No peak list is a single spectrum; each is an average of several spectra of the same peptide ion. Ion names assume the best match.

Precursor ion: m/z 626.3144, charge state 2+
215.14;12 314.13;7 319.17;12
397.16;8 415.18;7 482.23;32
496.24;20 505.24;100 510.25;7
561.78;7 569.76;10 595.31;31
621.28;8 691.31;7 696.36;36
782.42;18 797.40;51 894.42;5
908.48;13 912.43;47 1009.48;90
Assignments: [(215.14, "a2"), (314.13, "internal PDT"), (319.17, "y3"), (415.18, "internal PDTT"), (482.23, "y4"), (496.24, "y9-H2O^2"), (505.24, "y9^2"), (561.78, "y10^2"), (595.31, "y5"), (696.36, "y6"), (797.40, "y7"), (894.42, "y8-H2O"), (912.43, "y8"), (1009.48, "y9")]
Rank 1: ELPDTTLYGSR, probability 99%
Modified residues: none
Intensity explained: 87%
Order taken from the database: G9-R11

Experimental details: The material is from Zea mays. Which fragmentation method? CID.